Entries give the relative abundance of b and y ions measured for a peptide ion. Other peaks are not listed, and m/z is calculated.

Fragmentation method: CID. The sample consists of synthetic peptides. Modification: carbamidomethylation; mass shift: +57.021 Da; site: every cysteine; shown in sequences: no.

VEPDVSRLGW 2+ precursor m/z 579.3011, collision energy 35
205.097   10 y1 | 229.118   51 b2 | 262.119   9 y2 | 326.171   1 b3 | 359.206   1 y6^2
375.203   11 y3 | 392.203   1 b7^2 | 441.198   2 b4 | 448.745   1 b8^2 | 465.246   1000 y8^2
477.256   10 b9^2 | 529.767   6 y9^2 | 531.304   7 y4 | 540.266   17 b5 | 618.336   22 y5
627.298   4 b6 | 717.404   9 y6 | 783.400   17 b7 | 832.431   4 y7 | 896.484   16 b8
929.484   152 y8 | 953.505   12 b9 | 1058.526   1 y9

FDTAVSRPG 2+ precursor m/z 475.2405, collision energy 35
173.092   349 y2 | 258.150   5 y5^2 | 263.103   263 b2 | 293.669   11 y6^2 | 329.193   199 y3
344.193   102 y7^2 | 364.150   177 b3 | 389.198   121 b7^2 | 401.706   6 y8^2 | 416.225   1000 y4
435.187   204 b4 | 437.725   63 b8^2 | 515.294   764 y5 | 534.256   441 b5 | 586.331   262 y6
621.288   96 b6 | 687.378   410 y7 | 777.389   681 b7 | 802.405   24 y8 | 874.442   1 b8

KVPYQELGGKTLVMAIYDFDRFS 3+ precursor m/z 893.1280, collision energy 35
253.118   2 y2 | 325.223   4 b3 | 336.161   4 y5^2 | 373.198   4 b6^2 | 409.219   68 y3
458.250   14 b8^2 | 475.206   10 y7^2 | 488.287   20 b4 | 524.246   35 y4 | 567.267   6 y9^2
601.332   43 b11^2 | 616.345   35 b5 | 657.874   76 b12^2 | 671.315   229 y5 | 682.321   23 y11^2
707.409   163 b13^2 | 738.863   19 y12^2 | 745.388   76 b6 | 772.929   213 b14^2 | 786.342   295 y6
789.387   81 y13^2 | 808.447   381 b15^2 | 853.435   64 y14^2 | 858.472   581 b7 | 881.945   52 y15^2
910.456   42 y16^2 | 915.493   34 b8 | 946.521   205 b17^2 | 949.405   596 y7 | 972.515   45 b9
1004.035   228 b18^2 | 1031.519   39 y18^2 | 1062.489   304 y8 | 1077.569   75 b19^2 | 1095.549   32 y19^2
1100.610   90 b10 | 1133.526   224 y9 | 1201.658   23 b11 | 1213.133   167 b21^2 | 1225.607   1000 y21^2
1264.567   228 y10 | 1275.141   34 y22^2 | 1286.667   22 b22^2 | 1314.742   23 b12 | 1363.635   74 y11
1413.810   17 b13 | 1476.719   15 y12 | 1544.850   6 b14 | 1577.767   15 y13 | 1615.888   1 b15
1705.862   1 y14 | 1728.972   1 b16 | 1762.883   1 y15 | 1819.905   2 y16

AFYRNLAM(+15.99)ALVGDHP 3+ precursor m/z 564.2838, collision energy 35
213.093   2 y4^2 | 219.113   14 b2 | 253.130   24 y2 | 262.627   12 y5^2 | 269.642   1 b4^2
319.169   11 y6^2 | 354.687   6 y7^2 | 368.156   63 y3 | 382.176   3 b3 | 383.206   14 b6^2
418.724   55 b7^2 | 425.178   639 y4 | 428.205   68 y8^2 | 463.724   29 y9^2 | 520.266   57 y10^2
524.246   782 y5 | 527.761   900 b9^2 | 538.277   31 b4 | 577.287   37 y11^2 | 584.303   832 b10^2
633.837   1000 b11^2 | 637.330   85 y6 | 652.320   8 b5 | 655.338   15 y12^2 | 662.348   141 b12^2
708.367   86 y7 | 719.861   15 b13^2 | 736.869   153 y13^2 | 765.404   27 b6 | 788.390   229 b14^2
810.404   2 y14^2 | 836.441   46 b7 | 855.403   65 y8 | 926.440   4 y9 | 983.477   10 b8
1039.524   1 y10 | 1054.514   123 b9 | 1153.567   1 y11 | 1167.598   13 b10

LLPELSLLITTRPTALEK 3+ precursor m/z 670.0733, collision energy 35
195.123   1 y3^2 | 227.175   40 b2 | 276.155   1 y2 | 281.166   1 y5^2 | 324.228   1 b3
329.692   1 y6^2 | 389.239   2 y3 | 407.743   3 y7^2 | 453.271   4 b4 | 458.267   6 y8^2
460.277   3 y4 | 508.790   8 y9^2 | 561.324   18 y5 | 565.332   20 y10^2 | 566.355   13 b5
621.874   7 y11^2 | 653.387   23 b6 | 658.377   45 y6 | 675.921   13 b12^2 | 678.417   4 y12^2
721.932   30 y13^2 | 724.448   14 b13^2 | 766.471   7 b7 | 774.972   4 b14^2 | 778.475   14 y14^2
810.490   4 b15^2 | 814.478   1 y7 | 842.996   17 y15^2 | 879.555   9 b8 | 891.522   1000 y16^2
915.526   2 y8 | 931.554   3 b17^2 | 948.064   5 y17^2 | 992.639   3 b9 | 1016.573   1 y9
1093.687   2 b10 | 1129.658   1 y10 | 1194.734   1 b11 | 1447.888   1 b13

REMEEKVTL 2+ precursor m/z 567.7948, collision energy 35
233.150   354 y2 | 286.151   35 b2 | 295.181   4 y5^2 | 332.218   55 y3 | 338.142   4 b5^2
402.189   75 b6^2 | 417.191   79 b3 | 451.724   917 b7^2 | 460.313   95 y4 | 489.744   15 y8^2
502.247   1000 b8^2 | 546.234   397 b4 | 589.356   124 y5 | 675.277   389 b5 | 718.398   16 y6
803.372   695 b6 | 849.439   20 y7 | 902.440   644 b7 | 978.481   11 y8 | 1003.488   11 b8

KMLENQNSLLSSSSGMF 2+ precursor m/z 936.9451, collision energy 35
297.127   27 y2 | 354.148   25 y3 | 373.227   25 b3 | 441.180   52 y4 | 473.227   15 b8^2
502.269   99 b4 | 528.212   123 y5 | 586.311   14 b10^2 | 615.244   145 y6 | 616.312   79 b5
673.343   17 b12^2 | 702.276   416 y7 | 716.859   34 b13^2 | 744.371   93 b6 | 760.375   44 b14^2
788.885   239 b15^2 | 815.360   348 y8 | 854.406   704 b16^2 | 858.414   125 b7 | 928.444   114 y9
945.446   52 b8 | 1015.477   78 y10 | 1058.530   430 b9 | 1129.519   59 y11 | 1171.614   1000 b10
1257.578   42 y12 | 1258.646   354 b11 | 1345.678   224 b12 | 1371.621   81 y13 | 1432.710   131 b13
1500.663   39 y14 | 1519.742   70 b14 | 1576.764   56 b15 | 1613.748   16 y15 | 1707.804   1 b16
1744.788   1 y16

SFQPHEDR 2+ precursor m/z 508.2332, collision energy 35
175.119   36 y1 | 235.108   119 b2 | 278.627   49 y4^2 | 290.146   69 y2 | 299.143   1 b5^2
327.154   35 y5^2 | 363.166   83 b3 | 391.183   90 y6^2 | 419.188   36 y3 | 460.219   12 b4
464.717   33 y7^2 | 556.247   40 y4 | 597.278   18 b5 | 653.300   1000 y5 | 726.321   52 b6
781.359   96 y6 | 841.348   40 b7 | 928.427   1 y7

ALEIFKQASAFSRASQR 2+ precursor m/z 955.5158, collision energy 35
303.178   11 y2 | 314.171   111 b3 | 390.210   58 y3 | 427.255   89 b4 | 451.261   7 b8^2
461.247   172 y4 | 505.262   5 y9^2 | 530.295   19 b10^2 | 574.324   68 b5 | 604.810   42 y11^2
617.348   17 y5 | 647.346   8 b12^2 | 668.858   109 y12^2 | 702.419   34 b6 | 704.380   36 y6
725.396   28 b13^2 | 742.392   140 y13^2 | 798.934   1000 y14^2 | 804.431   26 b15^2 | 830.477   191 b7
851.448   48 y7 | 863.455   151 y15^2 | 868.460   77 b16^2 | 901.514   133 b8 | 919.997   63 y16^2
922.485   123 y8 | 988.546   23 b9 | 1009.517   70 y9 | 1059.583   27 b10 | 1080.554   95 y10
1206.652   24 b11 | 1208.613   69 y11 | 1293.684   19 b12 | 1336.708   43 y12 | 1449.785   144 b13
1483.776   19 y13 | 1520.822   33 b14 | 1596.860   7 y14 | 1607.854   26 b15 | 1735.913   234 b16

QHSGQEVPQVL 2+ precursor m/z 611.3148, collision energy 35
231.170   32 y2 | 266.125   2 b2 | 334.143   1 b6^2 | 353.157   6 b3 | 359.229   10 y3
383.678   4 b7^2 | 410.178   5 b4 | 432.204   10 b8^2 | 456.282   980 y4 | 496.233   258 b9^2
538.237   37 b5 | 545.767   1000 b10^2 | 547.285   27 y10^2 | 555.350   53 y5 | 667.279   22 b6
684.393   5 y6 | 766.348   784 b7 | 812.451   1 y7 | 863.401   16 b8 | 869.473   1 y8
956.505   8 y9 | 991.459   75 b9 | 1090.528   7 b10 | 1093.564   1 y10